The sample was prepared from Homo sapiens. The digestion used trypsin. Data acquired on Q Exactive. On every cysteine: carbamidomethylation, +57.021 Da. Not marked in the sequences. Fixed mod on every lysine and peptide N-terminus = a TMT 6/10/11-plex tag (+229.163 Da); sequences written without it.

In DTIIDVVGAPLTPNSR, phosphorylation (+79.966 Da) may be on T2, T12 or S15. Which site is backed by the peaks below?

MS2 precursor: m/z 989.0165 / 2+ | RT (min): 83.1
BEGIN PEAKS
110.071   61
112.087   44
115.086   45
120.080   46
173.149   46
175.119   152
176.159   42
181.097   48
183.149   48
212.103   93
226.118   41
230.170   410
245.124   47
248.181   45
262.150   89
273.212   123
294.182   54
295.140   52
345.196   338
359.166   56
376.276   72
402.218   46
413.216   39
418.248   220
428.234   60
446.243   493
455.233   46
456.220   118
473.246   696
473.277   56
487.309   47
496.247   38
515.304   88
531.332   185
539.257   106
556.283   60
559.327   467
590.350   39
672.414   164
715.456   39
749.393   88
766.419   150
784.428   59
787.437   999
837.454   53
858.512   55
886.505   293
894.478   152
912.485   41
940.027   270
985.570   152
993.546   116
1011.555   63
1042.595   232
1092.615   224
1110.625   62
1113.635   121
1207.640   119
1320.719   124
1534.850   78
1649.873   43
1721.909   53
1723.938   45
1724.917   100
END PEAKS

The answer is T12, corresponding to DTIIDVVGAPLT[+79.9663]PNSR. Fits T12, not S15: y2 at 262.150 and y4 at 473.246. Localization to T12 is in line with b2 at 446.243, b3 at 559.327 and b5 at 787.437; localization to T2 is not.

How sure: 99%
Matched peaks: 787.437 b5; 473.246 y4; 446.243 b2; 559.327 b3; 230.170 whole tag; 345.196 b1; 886.505 b6; 940.027 precursor-H3PO4^2; 1042.595 b8; 1092.615 y11-H3PO4; 418.248 a2; 531.332 a3; 672.414 b4; 175.119 y1; 894.478 y9-H3PO4; 985.570 b7; 766.419 y7-H3PO4; 1320.719 y13-H3PO4; 1113.635 b9; 1207.640 y12-H3PO4; 456.220 y4-NH3; 993.546 y10-H3PO4; 212.103 int(PN); 262.150 y2; 1534.850 y15-H3PO4; 556.283 y5-H3PO4; 428.234 b2-H2O; 359.166 y3-NH3; 858.512 a6; 837.454 y8-H3PO4; 245.124 y2-NH3; 455.233 y4-H2O; 112.087 Imm-R-NH3; 226.118 int(GAP)